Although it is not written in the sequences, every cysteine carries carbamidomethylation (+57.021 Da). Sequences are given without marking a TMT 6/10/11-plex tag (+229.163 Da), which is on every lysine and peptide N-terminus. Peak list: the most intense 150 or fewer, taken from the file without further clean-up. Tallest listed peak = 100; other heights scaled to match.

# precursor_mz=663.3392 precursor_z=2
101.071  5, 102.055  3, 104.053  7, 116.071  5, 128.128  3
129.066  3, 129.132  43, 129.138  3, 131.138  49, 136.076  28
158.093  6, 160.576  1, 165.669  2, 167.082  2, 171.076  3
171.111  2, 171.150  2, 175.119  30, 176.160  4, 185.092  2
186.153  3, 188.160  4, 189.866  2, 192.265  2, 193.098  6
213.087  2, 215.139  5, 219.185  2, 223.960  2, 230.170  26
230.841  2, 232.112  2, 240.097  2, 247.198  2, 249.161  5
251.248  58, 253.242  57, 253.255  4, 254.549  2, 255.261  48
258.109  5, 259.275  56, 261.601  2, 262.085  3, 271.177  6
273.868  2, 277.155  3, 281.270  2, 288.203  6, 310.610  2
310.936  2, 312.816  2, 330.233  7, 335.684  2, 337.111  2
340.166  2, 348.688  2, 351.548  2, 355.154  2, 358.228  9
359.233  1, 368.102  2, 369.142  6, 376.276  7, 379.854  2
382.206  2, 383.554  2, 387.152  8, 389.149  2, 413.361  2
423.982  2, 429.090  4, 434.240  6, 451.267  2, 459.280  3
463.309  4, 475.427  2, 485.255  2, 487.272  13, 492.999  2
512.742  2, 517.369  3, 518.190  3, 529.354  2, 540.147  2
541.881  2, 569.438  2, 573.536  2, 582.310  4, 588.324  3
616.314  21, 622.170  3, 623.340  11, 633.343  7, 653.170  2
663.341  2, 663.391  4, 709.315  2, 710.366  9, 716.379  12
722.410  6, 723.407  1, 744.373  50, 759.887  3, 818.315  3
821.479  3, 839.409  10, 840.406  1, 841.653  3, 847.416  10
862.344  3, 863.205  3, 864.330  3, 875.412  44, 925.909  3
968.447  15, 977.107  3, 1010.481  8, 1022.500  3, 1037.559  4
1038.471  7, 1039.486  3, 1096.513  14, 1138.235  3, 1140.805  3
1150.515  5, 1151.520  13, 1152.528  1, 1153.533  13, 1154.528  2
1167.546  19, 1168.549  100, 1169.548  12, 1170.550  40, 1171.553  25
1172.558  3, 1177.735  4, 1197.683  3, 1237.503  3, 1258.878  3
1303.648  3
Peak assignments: 175.119 y1+ +R, 288.203 y2+ +L, 451.267 y3+ +Y, 582.310 y4+ +M, 710.366 y5+ +Q, 839.409 y6+ +E, 968.447 y7+ +E, 358.228 b1+ +Q, 487.272 b2+ +E, 616.314 b3+ +E, 744.373 b4+ +Q, 875.412 b5+ +M, 1038.471 b6+ +Y, 158.093 y1-NH3+, 271.177 y2-NH3+, 434.240 y3-NH3+, 330.233 a1+, 459.280 a2+, 588.324 a3+, 716.379 a4+, 847.416 a5+, 1010.481 a6+, 663.341 prec++, 369.142 internal-EEQ-H2O, 387.152 internal-EEQ, 389.149 internal-EQM, 518.190 internal-EEQM, 101.071 immonium Q, 102.055 immonium E, 104.053 immonium M, 136.076 immonium Y, 230.170 intact tag, 128.128 reporter ion, 129.132 reporter ion, 129.138 reporter ion, 131.138 reporter ion, 359.233 b1+ isotope, 840.406 y6+ isotope
Peptide call: QEEQMYLR 0.99
Mods: only the fixed ones
Calculated mass: 1324.6648 Da
Precursor mass error: -0.7 ppm
Matched intensity: 40%
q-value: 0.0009
Measured neutral mass: 1324.664 Da
Residues the ladder does not order: none

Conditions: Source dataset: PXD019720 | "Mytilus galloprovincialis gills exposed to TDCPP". The analysed material came from Mytilus galloprovincialis. Experimental condition: run type: fraction series; material: gills; mixed conditions: control, solvent control (acetone) and TDCPP 10 µg/L at 7 and 28 days; extract: high pH reversed-phase peptide fraction; fraction: fraction 1. Digestion was done with trypsin. The experiment used LTQ Orbitrap Elite as its mass spectrometer.